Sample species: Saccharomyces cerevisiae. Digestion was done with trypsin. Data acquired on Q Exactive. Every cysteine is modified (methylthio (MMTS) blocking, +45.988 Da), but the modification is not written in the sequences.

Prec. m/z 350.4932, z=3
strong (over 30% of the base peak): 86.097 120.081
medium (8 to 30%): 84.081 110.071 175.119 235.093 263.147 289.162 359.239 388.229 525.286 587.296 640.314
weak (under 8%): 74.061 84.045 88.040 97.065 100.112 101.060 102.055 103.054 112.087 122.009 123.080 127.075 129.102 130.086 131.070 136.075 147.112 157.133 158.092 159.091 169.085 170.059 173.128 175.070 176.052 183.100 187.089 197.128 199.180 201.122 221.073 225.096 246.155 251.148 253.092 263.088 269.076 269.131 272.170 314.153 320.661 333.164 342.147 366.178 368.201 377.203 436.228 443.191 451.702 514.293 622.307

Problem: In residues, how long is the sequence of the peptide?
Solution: Number of residues: 8.

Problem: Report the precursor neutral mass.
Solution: Applying (m/z − 1.00728) × 3 yields 1048.458 Da.

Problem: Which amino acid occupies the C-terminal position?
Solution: R = arginine.

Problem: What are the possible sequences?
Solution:
1. FCLDHVNR | 0.99

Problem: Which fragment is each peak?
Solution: immonium F 120.081, immonium L/I 86.097, internal-CL-CO 235.093, y4 525.286, y4^2 263.147, y5 640.314, y1 175.119, immonium H 110.071, y3 388.229, y2 289.162, y7^2 451.702, y5^2 320.661, internal-DH 253.092, y6^2 377.203, a2 269.076, internal-CL 263.088, y1-NH3 158.092, internal-DH-CO 225.096, internal-LDH 366.178, y5-H2O 622.307, y7-NH3^2 443.191, immonium R-NH3 112.087, y6-H2O^2 368.201, immonium D 88.040

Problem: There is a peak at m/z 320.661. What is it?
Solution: It is y5^2 at m/z 320.661: the last 5 residues (DHVNR), charge 2+.